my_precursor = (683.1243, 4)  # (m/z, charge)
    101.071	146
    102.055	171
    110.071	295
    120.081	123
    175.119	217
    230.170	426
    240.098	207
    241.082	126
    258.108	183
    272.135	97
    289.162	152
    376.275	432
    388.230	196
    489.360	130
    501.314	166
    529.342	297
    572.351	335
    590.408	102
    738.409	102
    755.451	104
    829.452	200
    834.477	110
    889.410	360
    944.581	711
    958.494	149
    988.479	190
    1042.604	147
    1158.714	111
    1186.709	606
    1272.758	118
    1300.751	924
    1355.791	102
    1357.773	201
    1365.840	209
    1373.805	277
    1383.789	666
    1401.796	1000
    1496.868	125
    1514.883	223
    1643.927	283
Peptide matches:
1. (+229.16)-EK(+229.16)IDLENTLEQEQEALVNR: 99%
Intensity explained: 75%; Organism: Homo sapiens; Neutral mass: 2728.468 Da; Order not shown by the fragments: E1-D4, Q13-E14
Ion assignments:
    101.071	146 [Imm-Q]
    102.055	171 [Imm-E]
    110.071	295 [unassigned]
    120.081	123 [unassigned]
    175.119	217 [y1]
    230.170	426 [tag ion]
    240.098	207 [internal EQ-H2O]
    241.082	126 [unassigned]
    258.108	183 [internal EQ]
    272.135	97 [y2-NH3]
    289.162	152 [y2]
    376.275	432 [unassigned]
    388.230	196 [y3]
    489.360	130 [unassigned]
    501.314	166 [y4]
    529.342	297 [b5++]
    572.351	335 [y5]
    590.408	102 [unassigned]
    738.409	102 [unassigned]
    755.451	104 [unassigned]
    829.452	200 [y7]
    834.477	110 [unassigned]
    889.410	360 [unassigned]
    944.581	711 [b4]
    958.494	149 [y8]
    988.479	190 [unassigned]
    1042.604	147 [unassigned]
    1158.714	111 [a6]
    1186.709	606 [b6]
    1272.758	118 [a7]
    1300.751	924 [b7]
    1355.791	102 [unassigned]
    1357.773	201 [unassigned]
    1365.840	209 [unassigned]
    1373.805	277 [a8]
    1383.789	666 [b8-H2O]
    1401.796	1000 [b8]
    1496.868	125 [b9-H2O]
    1514.883	223 [b9]
    1643.927	283 [b10]

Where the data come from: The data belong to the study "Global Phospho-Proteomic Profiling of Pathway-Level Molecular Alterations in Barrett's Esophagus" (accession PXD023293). Biological source: Homo sapiens. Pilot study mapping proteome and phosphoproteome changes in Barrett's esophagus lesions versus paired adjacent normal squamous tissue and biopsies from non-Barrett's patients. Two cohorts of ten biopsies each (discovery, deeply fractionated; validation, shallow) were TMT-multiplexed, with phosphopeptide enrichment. Conditions of this sample: material: esophageal biopsy; multiplexed: Barrett's esophagus, paired adjacent normal and non-Barrett's control biopsies. The proteins were cleaved with trypsin. The instrument used was Q Exactive HF-X. Fragment peaks have been charge-reduced to 1+ wherever their charge could be determined.